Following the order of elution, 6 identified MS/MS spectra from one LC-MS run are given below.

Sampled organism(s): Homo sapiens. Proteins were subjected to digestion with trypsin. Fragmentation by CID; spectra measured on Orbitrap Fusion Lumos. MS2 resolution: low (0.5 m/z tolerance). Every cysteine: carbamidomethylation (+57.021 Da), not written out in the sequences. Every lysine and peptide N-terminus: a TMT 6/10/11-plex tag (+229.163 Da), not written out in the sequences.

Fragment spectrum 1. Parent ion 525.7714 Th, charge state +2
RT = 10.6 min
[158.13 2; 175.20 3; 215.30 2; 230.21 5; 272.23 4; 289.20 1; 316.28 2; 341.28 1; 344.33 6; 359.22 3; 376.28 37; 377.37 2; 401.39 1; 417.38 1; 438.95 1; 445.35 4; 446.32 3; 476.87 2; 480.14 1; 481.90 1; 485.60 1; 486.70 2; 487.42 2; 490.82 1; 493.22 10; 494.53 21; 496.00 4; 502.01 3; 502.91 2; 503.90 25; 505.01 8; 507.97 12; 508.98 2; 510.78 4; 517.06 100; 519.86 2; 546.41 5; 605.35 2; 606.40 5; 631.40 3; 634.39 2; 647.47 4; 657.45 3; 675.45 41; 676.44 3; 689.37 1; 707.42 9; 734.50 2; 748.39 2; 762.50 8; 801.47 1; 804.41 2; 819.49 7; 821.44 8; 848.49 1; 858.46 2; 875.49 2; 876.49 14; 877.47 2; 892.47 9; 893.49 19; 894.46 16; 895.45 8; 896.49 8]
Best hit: NTTESGGR
P(correct): 99%
Bond coverage: 7 of 7
Residues the ladder does not order: none
Annotation: 158.13 y1-NH3 | 175.20 y1 | 272.23 y3-NH3 | 289.20 y3 | 344.33 b1 | 359.22 y4-NH3 | 376.28 y4 | 377.37 y4 iso1 | 445.35 b2 | 517.06 precursor-H2O++ | 546.41 b3 | 606.40 y6 | 647.47 a4 | 657.45 b4-H2O | 675.45 b4 | 676.44 b4 iso1 | 707.42 y7 | 762.50 b5 | 819.49 b6 | 876.49 b7 | 877.47 b7 iso1

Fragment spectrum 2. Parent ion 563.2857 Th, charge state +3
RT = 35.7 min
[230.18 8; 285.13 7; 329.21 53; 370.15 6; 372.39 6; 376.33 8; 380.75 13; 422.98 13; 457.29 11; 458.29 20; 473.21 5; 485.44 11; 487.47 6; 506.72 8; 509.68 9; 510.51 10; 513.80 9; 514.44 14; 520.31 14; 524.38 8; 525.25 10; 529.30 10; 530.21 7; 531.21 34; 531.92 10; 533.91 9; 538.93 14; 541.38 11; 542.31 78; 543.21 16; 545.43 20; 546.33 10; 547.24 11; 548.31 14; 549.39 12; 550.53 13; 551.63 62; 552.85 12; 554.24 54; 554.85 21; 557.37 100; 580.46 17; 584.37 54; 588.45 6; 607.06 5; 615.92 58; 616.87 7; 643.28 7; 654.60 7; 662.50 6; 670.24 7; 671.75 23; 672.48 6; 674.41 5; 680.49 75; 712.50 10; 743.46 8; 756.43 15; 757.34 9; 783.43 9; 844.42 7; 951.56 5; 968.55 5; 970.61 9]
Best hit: GVVEETSNNAEPGR
P(correct): 99%
Bond coverage: 6 of 13
Residues the ladder does not order: G1-V3, T6-N8, P12-R14
Annotation: 329.21 y3 | 370.15 y7-H2O++ | 422.98 y8++ or b6++ | 457.29 a3 or b7-H2O++ | 458.29 y4 | 473.21 y9++ | 485.44 b3 | 514.44 b8-H2O++ | 529.30 y5 | 557.37 precursor-H2O+++ | 580.46 b9++ | 615.92 b10++ | 643.28 y6 | 680.49 b11++ | 743.46 b5

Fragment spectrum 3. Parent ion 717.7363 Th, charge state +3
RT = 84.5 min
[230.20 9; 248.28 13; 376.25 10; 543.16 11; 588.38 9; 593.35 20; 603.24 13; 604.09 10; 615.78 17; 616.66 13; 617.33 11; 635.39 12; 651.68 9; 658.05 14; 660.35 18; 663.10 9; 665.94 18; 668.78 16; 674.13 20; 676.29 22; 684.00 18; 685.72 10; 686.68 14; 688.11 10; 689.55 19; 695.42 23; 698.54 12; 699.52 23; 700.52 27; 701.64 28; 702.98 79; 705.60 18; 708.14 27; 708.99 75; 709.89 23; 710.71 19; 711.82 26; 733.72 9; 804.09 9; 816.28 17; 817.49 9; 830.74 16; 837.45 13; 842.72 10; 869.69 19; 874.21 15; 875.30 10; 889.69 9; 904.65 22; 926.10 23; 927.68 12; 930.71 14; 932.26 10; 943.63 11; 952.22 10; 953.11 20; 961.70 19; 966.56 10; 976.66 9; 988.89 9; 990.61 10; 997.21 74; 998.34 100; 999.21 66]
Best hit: AIMYEETTYSKK
P(correct): 90%
Bond coverage: 7 of 11
Residues the ladder does not order: Y4-E5, T7-S10
Annotation: 376.25 y1 | 593.35 y6++ | 658.05 y7++ | 733.72 y2 | 804.09 y9++ | 837.45 b5 | 869.69 y10++ | 926.10 y11++ | 966.56 b6 or y4-NH3

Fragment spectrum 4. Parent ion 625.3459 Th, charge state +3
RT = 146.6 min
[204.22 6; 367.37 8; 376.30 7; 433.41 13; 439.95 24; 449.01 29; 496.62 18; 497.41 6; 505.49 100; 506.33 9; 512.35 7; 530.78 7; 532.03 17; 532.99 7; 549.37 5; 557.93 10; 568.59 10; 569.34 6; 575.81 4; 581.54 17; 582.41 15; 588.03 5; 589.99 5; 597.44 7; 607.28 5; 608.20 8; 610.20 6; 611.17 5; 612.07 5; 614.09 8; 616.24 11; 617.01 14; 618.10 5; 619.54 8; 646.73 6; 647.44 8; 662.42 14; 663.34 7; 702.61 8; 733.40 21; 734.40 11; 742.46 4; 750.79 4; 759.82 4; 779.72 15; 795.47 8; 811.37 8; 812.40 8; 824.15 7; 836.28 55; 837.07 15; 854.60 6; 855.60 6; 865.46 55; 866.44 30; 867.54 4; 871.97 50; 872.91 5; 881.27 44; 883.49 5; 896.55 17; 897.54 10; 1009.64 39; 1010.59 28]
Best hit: TFFASLLPEGPPAIAN
P(correct): 90%
Bond coverage: 5 of 15
Residues the ladder does not order: T1-L6, P8-A13
Annotation: 204.22 y2 | 449.01 b6++ | 505.49 b7++ | 597.44 a3 | 619.54 precursor-H2O+++ | 779.72 b13++ | 836.28 b14++ | 865.46 y9 | 866.44 y9 iso1 | 871.97 b15++ | 896.55 b6 | 897.54 b6 iso1 | 1009.64 b7 | 1010.59 b7 iso1

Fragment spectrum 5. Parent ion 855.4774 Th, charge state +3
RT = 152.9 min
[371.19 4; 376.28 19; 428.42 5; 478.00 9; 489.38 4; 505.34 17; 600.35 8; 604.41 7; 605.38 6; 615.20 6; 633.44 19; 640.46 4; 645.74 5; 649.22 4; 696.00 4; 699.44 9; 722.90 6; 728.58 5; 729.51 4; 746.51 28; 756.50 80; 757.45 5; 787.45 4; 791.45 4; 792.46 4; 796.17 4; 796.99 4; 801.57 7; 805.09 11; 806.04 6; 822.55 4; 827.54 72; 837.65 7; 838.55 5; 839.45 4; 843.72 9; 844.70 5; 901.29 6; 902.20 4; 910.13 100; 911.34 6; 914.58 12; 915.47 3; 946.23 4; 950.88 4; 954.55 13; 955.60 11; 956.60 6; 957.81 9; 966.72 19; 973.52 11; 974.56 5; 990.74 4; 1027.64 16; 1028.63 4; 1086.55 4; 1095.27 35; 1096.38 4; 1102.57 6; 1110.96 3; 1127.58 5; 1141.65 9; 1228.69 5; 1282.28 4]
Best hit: ISELEIINSSFENILQEK
P(correct): 99%
Bond coverage: 10 of 17
Residues the ladder does not order: I1-E5, S10-E12, N13-I14
Annotation: 376.28 y1 | 505.34 y2 | 633.44 y3 | 746.51 y4 | 787.45 b12-H2O++ | 801.57 b5 | 910.13 b14++ | 914.58 b6 | 915.47 b6 iso1 | 957.81 b15-H2O++ | 966.72 b15++ | 973.52 y6 | 974.56 y6 iso1 | 1027.64 b7 | 1028.63 b7 iso1 | 1095.27 b17++ | 1141.65 b8 | 1228.69 b9

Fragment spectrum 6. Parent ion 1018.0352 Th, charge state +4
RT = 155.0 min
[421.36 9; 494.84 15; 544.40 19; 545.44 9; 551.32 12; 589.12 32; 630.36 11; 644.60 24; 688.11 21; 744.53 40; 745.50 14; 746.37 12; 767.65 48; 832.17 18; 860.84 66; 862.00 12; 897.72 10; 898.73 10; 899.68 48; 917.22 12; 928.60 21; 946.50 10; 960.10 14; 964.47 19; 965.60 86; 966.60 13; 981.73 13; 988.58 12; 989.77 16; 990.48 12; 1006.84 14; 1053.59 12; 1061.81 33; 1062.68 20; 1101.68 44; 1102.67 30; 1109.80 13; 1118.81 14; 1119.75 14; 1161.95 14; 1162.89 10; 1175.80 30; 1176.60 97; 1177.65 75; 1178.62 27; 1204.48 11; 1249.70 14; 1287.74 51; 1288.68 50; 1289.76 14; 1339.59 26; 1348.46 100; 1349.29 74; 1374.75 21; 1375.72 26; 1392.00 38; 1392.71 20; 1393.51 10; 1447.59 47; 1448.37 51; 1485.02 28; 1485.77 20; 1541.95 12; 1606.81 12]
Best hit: SLSLNPFLWSPFESLCEIGEKPDPDQTFK
P(correct): 99%
Bond coverage: 15 of 28
Residues the ladder does not order: S1-L4, P6-F7, P11-E13, S14-L15, P22-D23, P24-K29
Annotation: 589.12 y8++ | 630.36 b4 | 744.53 b5 | 745.50 b5 iso1 | 767.65 y9++ | 832.17 y10++ | 917.22 y12++ | 946.50 y6-H2O | 964.47 y6 | 965.60 b15-H2O++ | 981.73 y13++ | 988.58 b7 | 990.48 y21+++ | 1061.81 y14++ | 1101.68 b8 | 1102.67 b8 iso1 | 1161.95 y16++ | 1175.80 b18++ | 1176.60 y8 | 1177.65 y8 iso1 | 1204.48 b19++ | 1287.74 b9 | 1288.68 b9 iso1 | 1348.46 y19++ | 1374.75 b10 | 1392.00 y20++ | 1447.59 b21++ | 1485.02 y21++